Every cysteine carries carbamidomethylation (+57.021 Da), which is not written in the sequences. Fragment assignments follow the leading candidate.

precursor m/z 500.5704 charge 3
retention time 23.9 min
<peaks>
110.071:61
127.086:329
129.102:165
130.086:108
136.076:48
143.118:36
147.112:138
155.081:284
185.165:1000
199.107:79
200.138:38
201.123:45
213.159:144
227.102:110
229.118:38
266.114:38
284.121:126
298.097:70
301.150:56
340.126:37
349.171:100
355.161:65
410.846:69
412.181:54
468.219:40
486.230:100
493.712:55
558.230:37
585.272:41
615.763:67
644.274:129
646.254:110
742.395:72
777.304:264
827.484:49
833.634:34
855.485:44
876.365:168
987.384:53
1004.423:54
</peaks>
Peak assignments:
- 147.11: y1 +K
- 349.17: y3 +SD
- 486.23: y4 +H
- 646.25: y5 +C
- 777.30: y6 +M
- 876.37: y7 +V
- 1004.42: y8 +Q
- 615.76: y10^2 +PE
- 410.85: y10^3
- 644.27: y11^2 +G
- 213.16: b2 +LV
- 129.10: y1-H2O
- 130.09: y1-NH3
- 468.22: y4-H2O
- 493.71: y8-H2O^2
- 558.23: y9-H2O^2
- 185.17: a2
- 127.09: int(GP-CO)
- 155.08: int(GP)
- 199.11: int(PE-CO)
- 227.10: int(PE)
- 266.11: int(GPE-H2O)
- 284.12: int(GPE)
- 298.10: int(CH)
- 340.13: int(HSD)
- 355.16: int(PEQ)
- 412.18: int(GPEQ)
- 585.27: int(PEQVM)
- 110.07: imm(H)
Interpretation: LVGPEQVMCHSDK (0.99)
Mods: only the fixed ones
Elemental formula: C62H102N18O21S2
Explained intensity: 89%
Bonds covered: 9 of 12
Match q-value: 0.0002
Precursor neutral mass: 1498.689 Da
Residues the ladder does not order: L1-V2, P4-E5, S11-D12

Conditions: Sample from Salmo salar. Sample conditions: material: blood serum. enzyme=trypsin. Mass spectrometer: Q Exactive. Fragmentation method: HCD.